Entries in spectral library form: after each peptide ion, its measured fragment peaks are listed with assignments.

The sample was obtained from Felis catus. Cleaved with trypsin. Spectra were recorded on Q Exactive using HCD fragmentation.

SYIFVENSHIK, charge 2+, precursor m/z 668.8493
  101.071[4]
  102.055[4] Imm-E
  110.072[14] Imm-H
  115.087[8]
  120.081[29] Imm-F
  129.066[2]
  129.102[34] y_1-H2O
  130.087[9] y_1-NH3
  136.076[54] Imm-Y
  136.086[3]
  143.081[3]
  143.117[2]
  147.113[26] y_1
  149.045[19]
  155.082[4]
  167.056[21]
  171.077[2]
  175.120[12]
  187.108[2]
  201.086[2]
  201.124[3]
  207.114[10]
  215.139[16]
  219.149[15]
  221.086[10]
  223.108[79] a_2
  225.044[19]
  226.044[8]
  226.119[3]
  227.022[2]
  228.171[3]
  233.166[15]
  239.095[17]
  243.134[4]
  246.157[4]
  246.181[31]
  247.144[8]
  249.159[23]
  250.119[4]
  251.102[71] b_2
  251.150[3]
  260.197[4] y_2
  261.159[13]
  277.155[60]
  281.050[2]
  285.010[11]
  288.203[28]
  297.120[10]
  299.063[11]
  300.062[3]
  304.024[3]
  315.131[3]
  341.018[12]
  343.018[3]
  343.999[2]
  355.070[30]
  356.320[2]
  357.068[12]
  359.028[100]
  360.071[3]
  361.026[44]
  364.188[19] b_3
  373.079[2]
  379.205[4]
  393.250[69]
  393.299[3]
  397.257[4] y_3
  418.993[3]
  424.223[71] int(YIF)
  429.089[12]
  430.089[16]
  487.262[3] y_8(2+)
  495.295[13]
  506.337[4]
  523.294[4] int(YIFV)
  530.284[2]
  539.261[4] b_9(2+)
  543.802[3] y_9(2+)
  547.291[3]
  567.253[2]
  598.328[8] y_5
  659.337[2]
  660.348[4]
  680.336[4]
  686.329[3]
  714.323[4]
  727.372[22] y_6
  773.373[3]
  799.392[3]
  809.401[2]
  823.430[2]
  826.440[34] y_7
  828.418[7]
  894.466[8]
  948.466[2]
  956.491[7] y_8-NH3
  973.508[48] y_8
  1086.603[14] y_9
  1087.586[8]
  1093.568[4]
Reliability: almost certain

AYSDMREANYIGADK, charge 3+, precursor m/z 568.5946
  119.049[2]
  129.102[11] y_1-H2O
  130.086[6] y_1-NH3
  136.076[100] Imm-Y
  147.113[15] y_1
  171.113[1] int(IG)
  207.113[69] a_2
  223.108[1] int(YS-CO)
  226.118[3]
  235.107[10] b_2
  244.129[3] y_2-H2O
  245.112[1] y_2-NH3
  251.102[1] int(YS)
  258.156[2]
  262.139[14] y_2
  333.177[5] y_3
  357.176[1] int(IGAD)
  390.198[22] y_4
  470.199[1]
  484.200[1]
  503.282[8] y_5
  535.290[1]
  547.289[16]
  571.283[2]
  620.831[1]
  625.796[3] y_11-NH3(2+)
  634.308[35] y_11(2+)
  666.350[3] y_6
  685.354[1]
  685.851[2]
  691.832[7]
  726.325[2] y_13-H2O(2+)
  726.830[3] y_13-NH3(2+)
  735.337[37] y_13(2+)
  740.329[3]
  765.330[1]
  780.384[2] y_7
  804.322[3]
  807.863[2] y_14-H2O(2+)
  808.359[3] y_14-NH3(2+)
  816.869[5] y_14(2+)
  851.419[1] y_8
  878.413[2]
  939.394[1]
  967.393[7]
  1038.416[1]
  1052.485[3]
  1080.481[4]
  1121.494[2]
  1137.497[1]
  1180.538[1]
  1208.544[2]
  1323.572[3]
  1324.551[2]
Reliability: almost certain

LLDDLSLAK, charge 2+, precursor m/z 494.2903
  100.076[11]
  101.071[2]
  102.055[1]
  103.054[1]
  110.060[3]
  110.071[2]
  120.081[34]
  127.086[2]
  129.066[2]
  129.102[10] y_1-H2O
  130.087[2] y_1-NH3
  131.069[1]
  136.076[51]
  145.097[16]
  147.077[5]
  147.112[7] y_1
  155.081[5]
  155.118[1]
  155.510[1]
  157.062[2]
  159.092[1]
  173.092[11]
  173.128[18]
  175.071[4]
  175.119[12]
  183.113[5]
  185.165[8]
  199.161[1]
  199.181[100] a_2
  199.200[2]
  201.123[12] y_2-NH3
  217.098[2]
  218.150[12] y_2
  219.150[8]
  227.176[16] b_2
  229.118[2]
  233.091[1]
  234.123[2]
  247.143[5]
  249.159[30]
  250.118[10]
  254.149[3]
  262.118[15]
  270.145[17]
  277.155[2]
  282.551[1]
  288.155[5]
  288.204[2]
  296.196[2]
  298.138[2]
  305.162[2]
  322.188[2]
  331.234[8] y_3
  336.664[2]
  344.144[10] int(LDD)
  361.193[3]
  411.222[2]
  413.165[20]
  418.267[13] y_4
  425.181[6]
  431.177[7] int(DDLS)
  448.234[6]
  465.195[3]
  474.739[7]
  482.218[5]
  484.208[2]
  489.257[5]
  498.255[2]
  526.251[9]
  531.349[13] y_5
  531.763[5]
  544.270[4]
  579.278[1]
  585.295[10]
  595.301[14]
  597.287[2]
  602.339[28]
  605.292[7]
  605.801[2]
  615.299[1]
  646.380[13] y_6
  654.307[2]
  672.323[25]
  701.411[19]
  710.328[34]
  743.393[2] y_7-H2O
  761.403[76] y_7
  785.412[14]
  814.487[7]
  873.389[11]
  874.501[20]
  875.484[8]
  948.473[11]
Reliability: almost certain

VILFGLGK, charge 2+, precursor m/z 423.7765
  110.072[1]
  115.087[1]
  120.081[9] Imm-F
  129.102[10] y_1-H2O
  130.086[1] y_1-NH3
  136.076[2]
  143.118[1]
  147.113[4] y_1
  173.128[4]
  175.119[1]
  185.165[100] a_2
  186.124[5] y_2-H2O
  187.107[1] y_2-NH3
  199.180[3] int(IL-CO)
  204.134[26] y_2
  210.026[5]
  211.009[2]
  213.160[29] b_2
  227.174[2] int(IL)
  233.164[6]
  261.160[6] y_5(2+)
  284.195[2]
  317.218[10] y_3
  318.181[23] int(LFG)
  326.243[1] b_3
  333.992[1]
  374.240[26] y_4
  375.201[3] int(FGLG)
  403.270[8]
  431.265[4] int(ILFG)
  460.293[2]
  488.284[3]
  503.296[1]
  521.308[25] y_5
  599.352[1]
  616.378[3]
  634.392[66] y_6
  644.377[2]
  747.473[8] y_7
Reliability: almost certain

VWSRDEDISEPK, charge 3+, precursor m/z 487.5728
  101.108[1] Imm-K
  102.055[5] Imm-E
  110.072[7]
  116.071[2]
  120.081[6]
  127.087[45]
  129.102[30] y_1-H2O
  130.065[5]
  130.086[8] y_1-NH3
  130.097[4]
  132.081[9]
  136.076[11]
  141.102[2]
  147.113[17] y_1
  155.082[1]
  155.118[5]
  157.097[1]
  159.078[1]
  159.092[13] Imm-W
  170.060[4]
  175.119[9]
  183.113[6] int(IS-H2O)
  183.148[1]
  187.072[1]
  187.087[14]
  187.102[1]
  187.145[1]
  199.071[2] int(SE-H2O)
  200.139[34]
  201.125[2] int(IS)
  207.114[1]
  211.144[1]
  213.086[2]
  216.097[1]
  217.082[2] int(SE)
  218.150[2]
  226.155[16] y_2-H2O
  228.134[12]
  236.138[2]
  244.165[100] y_2
  246.156[4]
  249.099[2]
  258.160[18] a_2
  267.111[2]
  280.129[1]
  286.155[7] b_2
  297.156[4]
  310.176[1]
  315.169[1]
  317.193[4]
  355.198[8] y_3-H2O
  375.888[2]
  393.894[4]
  429.702[1]
  430.202[12]
  432.218[5]
  460.242[10] y_4
  469.875[3]
  471.265[4]
  478.742[1]
  525.347[2]
  545.244[1] int(WSRD)
  561.263[7]
  573.326[6] y_5
  579.272[4] y_10-H2O(2+)
  585.309[1]
  588.280[57] y_10(2+)
  588.375[2]
  603.236[11]
  644.331[4]
  645.324[1]
  647.318[1]
  660.330[10]
  663.802[1]
  672.313[6] y_11-H2O(2+)
  674.293[2]
  681.320[57] y_11(2+)
  684.341[1]
  688.353[1] y_6
  716.320[2]
  747.362[35]
  757.420[1]
  762.352[1]
  785.337[1]
  789.313[10]
  798.436[1]
  803.352[1]
  817.389[1] y_7
  826.420[2]
  859.394[4]
  870.423[4]
  888.384[9] b_7
  902.397[3]
  904.400[7]
  914.385[2]
  932.395[24]
  971.405[2]
  989.432[3]
  1090.475[4]
  1118.473[24]
Reliability: almost certain